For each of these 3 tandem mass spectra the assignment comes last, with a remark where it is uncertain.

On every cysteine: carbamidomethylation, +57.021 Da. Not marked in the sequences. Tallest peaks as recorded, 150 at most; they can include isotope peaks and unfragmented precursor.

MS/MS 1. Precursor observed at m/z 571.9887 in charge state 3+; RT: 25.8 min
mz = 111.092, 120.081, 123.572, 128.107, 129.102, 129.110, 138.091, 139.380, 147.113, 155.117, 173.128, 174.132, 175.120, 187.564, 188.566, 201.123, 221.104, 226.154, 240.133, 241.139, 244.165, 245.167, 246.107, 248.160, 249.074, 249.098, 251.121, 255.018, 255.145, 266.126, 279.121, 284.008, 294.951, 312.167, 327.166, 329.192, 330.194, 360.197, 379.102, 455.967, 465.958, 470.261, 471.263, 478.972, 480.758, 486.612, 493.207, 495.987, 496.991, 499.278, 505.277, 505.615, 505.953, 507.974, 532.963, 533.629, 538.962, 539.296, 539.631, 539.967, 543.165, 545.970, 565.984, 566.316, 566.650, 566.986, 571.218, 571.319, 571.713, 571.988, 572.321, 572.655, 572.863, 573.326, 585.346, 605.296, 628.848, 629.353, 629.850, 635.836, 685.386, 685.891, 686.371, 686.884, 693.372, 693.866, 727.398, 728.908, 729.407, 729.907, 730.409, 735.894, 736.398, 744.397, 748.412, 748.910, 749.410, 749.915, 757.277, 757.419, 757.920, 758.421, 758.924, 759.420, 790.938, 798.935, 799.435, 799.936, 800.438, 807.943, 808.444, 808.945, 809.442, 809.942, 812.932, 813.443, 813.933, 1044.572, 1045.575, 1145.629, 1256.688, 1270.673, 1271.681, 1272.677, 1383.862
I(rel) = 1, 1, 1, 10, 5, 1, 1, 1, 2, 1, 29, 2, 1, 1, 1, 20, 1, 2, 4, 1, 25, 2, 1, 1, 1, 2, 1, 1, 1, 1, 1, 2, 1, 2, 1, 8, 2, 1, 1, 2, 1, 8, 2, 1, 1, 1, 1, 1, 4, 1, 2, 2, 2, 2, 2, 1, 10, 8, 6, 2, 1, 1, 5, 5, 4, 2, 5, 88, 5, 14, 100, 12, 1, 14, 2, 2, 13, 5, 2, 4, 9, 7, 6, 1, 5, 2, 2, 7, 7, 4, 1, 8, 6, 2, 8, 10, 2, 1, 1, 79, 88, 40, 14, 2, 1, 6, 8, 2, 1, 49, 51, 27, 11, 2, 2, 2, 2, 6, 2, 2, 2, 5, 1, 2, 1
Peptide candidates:
1) VTGSLSSAKRKEPEPK | high, 99%
Calculated monoisotopic mass: 1712.9421 Da | Species: Homo sapiens
Matched peaks:
147.113 → y1
244.165 → y2
470.261 → y4
727.398 → y6
1256.688 → y11
628.848 → y11 2+
685.386 → y12 2+
728.908 → y13 2+
757.419 → y14 2+
807.943 → y15 2+
538.962 → y15 3+
201.123 → b2
735.894 → b14 2+
129.102 → y1-H2O
226.154 → y2-H2O
748.412 → y14-H2O 2+
748.910 → y14-NH3 2+
798.935 → y15-H2O 2+
799.435 → y15-NH3 2+
240.133 → b3-H2O
327.166 → b4-H2O
173.128 → a2
565.984 → prec-H2O 3+
571.988 → prec 3+
246.107 → internal TGS
174.132 → a2 iso1
241.139 → b3-H2O iso1
245.167 → y2 iso1
471.263 → y4 iso1
539.296 → y15 3+ iso1
539.631 → y15 3+ iso2
539.967 → y15 3+ iso3
566.316 → prec-H2O 3+ iso1
566.650 → prec-H2O 3+ iso2
566.986 → prec-H2O 3+ iso3
629.353 → y11 2+ iso1
629.850 → y11 2+ iso2
685.891 → y12 2+ iso1
729.407 → y13 2+ iso1
729.907 → y13 2+ iso2
730.409 → y13 2+ iso3
736.398 → b14 2+ iso1
749.410 → y14-NH3 2+ iso1
749.915 → y14-NH3 2+ iso2
757.920 → y14 2+ iso1
758.421 → y14 2+ iso2
758.924 → y14 2+ iso3
799.936 → y15-NH3 2+ iso1
800.438 → y15-NH3 2+ iso2
808.444 → y15 2+ iso1
808.945 → y15 2+ iso2
809.442 → y15 2+ iso3

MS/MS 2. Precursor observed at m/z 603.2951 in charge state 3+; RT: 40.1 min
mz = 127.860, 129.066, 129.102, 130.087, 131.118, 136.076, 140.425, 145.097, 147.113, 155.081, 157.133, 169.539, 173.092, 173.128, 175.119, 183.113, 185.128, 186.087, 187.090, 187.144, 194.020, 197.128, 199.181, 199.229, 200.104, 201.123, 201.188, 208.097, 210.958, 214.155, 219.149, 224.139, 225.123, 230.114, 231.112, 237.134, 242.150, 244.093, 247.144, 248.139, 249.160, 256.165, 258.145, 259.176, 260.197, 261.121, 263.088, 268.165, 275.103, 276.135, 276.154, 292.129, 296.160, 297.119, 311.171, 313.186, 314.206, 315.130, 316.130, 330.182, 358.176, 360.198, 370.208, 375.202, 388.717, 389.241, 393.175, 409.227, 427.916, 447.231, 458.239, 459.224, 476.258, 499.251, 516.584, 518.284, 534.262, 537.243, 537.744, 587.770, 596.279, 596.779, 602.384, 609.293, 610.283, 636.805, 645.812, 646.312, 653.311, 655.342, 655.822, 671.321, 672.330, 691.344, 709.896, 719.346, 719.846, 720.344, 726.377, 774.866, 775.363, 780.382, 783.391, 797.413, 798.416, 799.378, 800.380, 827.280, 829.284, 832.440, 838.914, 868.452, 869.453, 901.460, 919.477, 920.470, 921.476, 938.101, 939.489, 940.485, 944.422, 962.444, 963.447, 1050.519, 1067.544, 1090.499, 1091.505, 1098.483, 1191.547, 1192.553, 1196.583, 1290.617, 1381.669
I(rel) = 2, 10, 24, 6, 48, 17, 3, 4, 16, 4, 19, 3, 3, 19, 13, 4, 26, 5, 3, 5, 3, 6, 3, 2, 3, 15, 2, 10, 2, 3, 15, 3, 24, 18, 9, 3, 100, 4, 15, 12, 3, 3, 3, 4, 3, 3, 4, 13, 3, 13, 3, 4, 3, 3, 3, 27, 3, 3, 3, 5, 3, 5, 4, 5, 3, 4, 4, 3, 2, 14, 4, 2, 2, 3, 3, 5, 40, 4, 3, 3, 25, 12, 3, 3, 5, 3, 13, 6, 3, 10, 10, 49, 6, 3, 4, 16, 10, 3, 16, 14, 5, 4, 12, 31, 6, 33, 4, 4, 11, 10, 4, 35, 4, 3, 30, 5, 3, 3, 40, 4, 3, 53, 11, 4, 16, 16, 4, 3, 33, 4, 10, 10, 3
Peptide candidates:
1) GAIQ[Deamidated]FVTQYQHSSGQR | medium, 75%
2) GAIQFVTQYQHSSGQR isolated at M+1 | very low, 25%
The extra dalton could be deamidation or an isotope peak.
Species: Homo sapiens
Matched peaks for the first candidate:
175.119 → y1
360.198 → y3
447.231 → y4
534.262 → y5
671.321 → y6
799.378 → y7
962.444 → y8
1090.499 → y9
1191.547 → y10
596.279 → y10 2+
1290.617 → y11
645.812 → y11 2+
719.346 → y12 2+
129.066 → b2
242.150 → b3
653.311 → y6-H2O
537.243 → y9-NH3 2+
587.770 → y10-NH3 2+
636.805 → y11-H2O 2+
774.866 → y13-H2O 2+
224.139 → b3-H2O
214.155 → a3
393.175 → internal TQY
136.076 → Imm-Y
537.744 → y9-NH3 2+ iso1
596.779 → y10 2+ iso1
646.312 → y11 2+ iso1
672.330 → y6 iso1
719.846 → y12 2+ iso1
720.344 → y12 2+ iso2
775.363 → y13-H2O 2+ iso1
800.380 → y7 iso1
963.447 → y8 iso1
1091.505 → y9 iso1
1192.553 → y10 iso1

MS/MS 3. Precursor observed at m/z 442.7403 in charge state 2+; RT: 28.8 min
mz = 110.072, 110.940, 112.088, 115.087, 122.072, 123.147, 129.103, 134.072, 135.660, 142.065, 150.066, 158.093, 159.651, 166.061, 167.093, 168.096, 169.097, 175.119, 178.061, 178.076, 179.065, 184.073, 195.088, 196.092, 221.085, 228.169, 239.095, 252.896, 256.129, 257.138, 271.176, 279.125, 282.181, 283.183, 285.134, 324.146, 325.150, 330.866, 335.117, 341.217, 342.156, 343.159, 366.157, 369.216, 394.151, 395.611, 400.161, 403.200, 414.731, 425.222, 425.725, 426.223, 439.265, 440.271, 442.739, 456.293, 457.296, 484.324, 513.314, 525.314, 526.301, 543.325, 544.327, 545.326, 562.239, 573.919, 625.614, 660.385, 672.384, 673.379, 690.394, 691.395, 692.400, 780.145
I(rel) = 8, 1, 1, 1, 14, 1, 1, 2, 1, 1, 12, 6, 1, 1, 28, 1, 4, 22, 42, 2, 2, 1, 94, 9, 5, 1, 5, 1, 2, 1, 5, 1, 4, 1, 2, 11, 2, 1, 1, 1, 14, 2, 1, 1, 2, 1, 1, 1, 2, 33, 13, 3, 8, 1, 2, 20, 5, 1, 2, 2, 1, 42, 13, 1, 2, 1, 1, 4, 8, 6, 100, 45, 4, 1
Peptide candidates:
1) GHFSPALR | high, 98%
Calculated monoisotopic mass: 883.4664 Da | Species: Homo sapiens
Matched peaks:
175.119 → y1
456.293 → y4
543.325 → y5
690.394 → y6
195.088 → b2
342.156 → b3
158.093 → y1-NH3
271.176 → y2-NH3
439.265 → y4-NH3
525.314 → y5-H2O
526.301 → y5-NH3
672.384 → y6-H2O
324.146 → b3-H2O
167.093 → a2
442.739 → prec 2+
169.097 → internal PA
256.129 → internal SPA
257.138 → internal HF-CO
282.181 → internal PAL
285.134 → internal HF
369.216 → internal SPAL
403.200 → internal FSPA
110.072 → Imm-H
112.088 → Imm-R-NH3
168.096 → a2 iso1
196.092 → b2 iso1
283.183 → internal PAL iso1
325.150 → b3-H2O iso1
343.159 → b3 iso1
440.271 → y4-NH3 iso1
457.296 → y4 iso1
544.327 → y5 iso1
545.326 → y5 iso2
691.395 → y6 iso1
692.400 → y6 iso2

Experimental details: Species sampled: Homo sapiens. Digestion enzyme: trypsin. Fragmentation technique: HCD.